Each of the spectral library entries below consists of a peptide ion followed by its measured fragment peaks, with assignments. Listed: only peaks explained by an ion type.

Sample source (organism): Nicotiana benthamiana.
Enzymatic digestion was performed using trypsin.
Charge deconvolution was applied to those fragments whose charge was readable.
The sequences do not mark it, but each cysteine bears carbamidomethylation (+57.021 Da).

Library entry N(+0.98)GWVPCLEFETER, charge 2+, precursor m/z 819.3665
120.081 2 immonium F
159.091 23 immonium W
175.119 3 y1
244.108 1 int GW
258.090 3 int PC
331.139 4 a3
341.124 4 b3-H2O
359.134 30 b3
405.208 1 y3
430.208 11 a4
458.203 10 b4
500.217 1 int PCLE
681.320 2 y5
810.362 2 y6
923.446 4 y7
1083.477 2 y8
1180.529 100 y9
1279.595 6 y10
Posterior probability: 95%

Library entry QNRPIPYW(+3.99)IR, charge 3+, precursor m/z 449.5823
101.071 6 a1
112.087 3 immonium R-NH3
136.076 3 immonium Y
158.092 3 y1-NH3
175.119 18 y1
191.103 2 b3-H2O^2
200.108 3 b3^2
226.082 2 b2-NH3
233.128 11 int PY-CO
239.629 2 b4-H2O^2
248.635 4 b4^2
261.123 5 int PY
271.176 2 y2-NH3
288.203 10 y2
354.145 3 int YW(+3.99)
382.183 43 b3-NH3
399.209 14 b3
451.197 6 int PYW(+3.99)
461.250 17 y3-NH3
478.277 27 y3
479.236 6 b4-NH3
496.262 7 b4
581.351 28 a5
591.336 10 b5-H2O
592.320 25 b5-NH3
609.346 29 b5
641.340 48 y4
721.365 3 y5-NH3
738.393 100 y5
869.463 2 b7
948.528 3 y7
1104.631 2 y8
Posterior probability: 90%

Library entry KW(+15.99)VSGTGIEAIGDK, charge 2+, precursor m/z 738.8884
129.102 74 y1-H2O
130.086 24 y1-NH3
147.113 52 y1
159.092 17 immonium W
313.166 27 b2-H2O
319.161 30 y3
331.176 22 b2
430.245 13 b3
432.245 13 y4
503.282 14 y5
960.497 17 y10
1047.531 64 y11
1146.600 48 y12
1198.610 20 b12-NH3
1215.632 85 b12
1330.663 26 b13
1348.673 17 y13
1476.770 100 p
Posterior probability: 90%